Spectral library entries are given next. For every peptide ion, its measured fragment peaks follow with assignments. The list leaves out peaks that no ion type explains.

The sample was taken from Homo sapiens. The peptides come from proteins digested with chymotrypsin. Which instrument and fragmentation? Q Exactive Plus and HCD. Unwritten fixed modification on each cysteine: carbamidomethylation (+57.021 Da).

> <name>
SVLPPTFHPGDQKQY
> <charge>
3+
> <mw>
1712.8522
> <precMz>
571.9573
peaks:
101.071|0.17 immonium Q
110.071|0.47 immonium H
120.081|0.63 immonium F
136.076|0.45 immonium Y
159.112|1.00 a2
169.097|0.09 b2-H2O
182.081|0.38 y1
183.149|0.21 internal-LP-CO
187.107|0.86 b2
211.144|0.10 internal-LP
249.122|0.11 internal-TF
292.128|0.18 y2-H2O
293.111|0.18 y2-NH3
300.190|0.09 b3
310.139|0.11 y2
418.198|0.16 y7(2+)
472.228|0.29 y12(3+)
526.262|0.10 internal-PGDQK
566.286|0.08 y4
580.287|0.29 internal-PPTFH
659.312|0.27 y11(2+)
707.839|0.55 y12(2+)
764.383|0.11 y13(2+)
835.393|0.21 y7
$$$$
Reliability: high, 99%

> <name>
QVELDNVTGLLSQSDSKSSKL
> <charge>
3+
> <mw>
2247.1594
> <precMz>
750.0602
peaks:
101.071|0.18 a1
102.055|0.26 immonium E
183.112|0.96 internal-VT-H2O
200.139|1.00 a2
201.123|0.11 internal-VT
210.123|0.15 b2-H2O
211.107|0.41 b2-NH3
216.098|0.13 internal-SQ
216.133|0.13 internal-SK
228.134|0.35 b2
230.077|0.20 internal-DN
260.197|0.19 y2
272.160|0.20 internal-TGL
339.165|0.14 b3-H2O
340.149|0.56 b3-NH3
343.161|0.13 internal-LDN
347.228|0.09 y3
357.176|0.14 b3
434.260|0.22 y4
453.234|0.13 b4-NH3
533.771|0.26 y10(2+)
562.354|0.10 y5
567.272|0.09 b5-H2O
568.262|0.10 b5-NH3
590.314|0.17 y11(2+)
649.387|0.28 y6
675.367|0.25 y13(2+)
681.318|0.21 b6-H2O
725.890|0.52 y14(2+)
744.055|0.33 p-H2O(3+)
764.416|0.18 y7
775.424|0.12 y15(2+)
780.387|0.18 b7-H2O
781.375|0.22 b7-NH3
832.446|0.20 y16(2+)
851.445|0.49 y8
881.443|0.16 b8-H2O
889.958|0.34 y17(2+)
938.458|0.48 b9-H2O
946.499|0.15 y18(2+)
956.467|0.10 b9
962.478|0.14 y9-NH3
979.504|0.23 y9
1002.512|0.14 y19-NH3(2+)
1011.023|0.27 y19(2+)
1048.524|0.13 y10-H2O
1051.540|0.36 b10-H2O
1066.535|0.94 y10
1179.620|0.45 y11
1349.727|0.25 y13
1450.773|0.24 y14
$$$$
Reliability: high, 99%

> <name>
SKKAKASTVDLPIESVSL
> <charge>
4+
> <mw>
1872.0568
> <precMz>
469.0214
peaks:
102.055|0.15 immonium E
132.102|1.00 y1
201.123|0.33 y2-H2O
216.133|0.11 b2
219.133|0.52 y2
339.528|0.10 b10(3+)
340.187|0.15 internal-PIE
427.219|0.12 internal-PIES
508.789|0.57 b10(2+)
565.332|0.69 b11(2+)
613.857|0.37 b12(2+)
670.395|0.24 b13(2+)
670.898|0.26 b13(2+)+i
734.914|0.23 b14(2+)
769.425|0.13 b15-H2O(2+)
778.423|0.14 b15(2+)
1016.562|0.10 b10
1129.644|0.12 b11
$$$$
Reliability: high, 98%

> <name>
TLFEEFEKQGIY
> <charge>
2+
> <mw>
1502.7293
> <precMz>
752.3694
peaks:
101.071|0.07 immonium Q
102.055|0.03 immonium E
120.081|0.45 immonium F
136.075|0.14 immonium Y
143.118|0.09 internal-GI-CO
171.112|0.05 internal-GI
182.081|0.28 y1
186.089|0.03 internal-QG
187.144|1.00 a2
215.139|0.58 b2
233.165|0.05 internal-LF-CO
240.134|0.07 internal-EK-H2O
249.123|0.17 internal-FE-CO
258.144|0.04 internal-EK
259.092|0.03 internal-EE
261.159|0.05 internal-LF
277.118|0.31 internal-FE
295.165|0.04 y2
299.171|0.07 internal-QGI
362.207|0.10 b3
388.150|0.04 internal-FEE-H2O
406.160|0.15 internal-FEE
427.267|0.09 internal-KQGI
480.245|0.03 y4
491.249|0.05 b4
533.269|0.03 internal-FEKQ
535.203|0.03 internal-EEFE
553.228|0.03 internal-FEEF
602.280|0.03 b5-H2O
608.340|0.15 y5
620.292|0.04 b5
737.382|0.08 y6
749.348|0.03 b6-H2O
884.448|0.11 y7
896.404|0.03 b7
1013.491|0.09 y8
1124.524|0.03 y9-H2O
1134.544|0.04 b9-H2O
1142.533|0.07 y9
1152.551|0.03 b9
1209.576|0.15 b10
1289.603|0.08 y10
$$$$
Reliability: high, 99%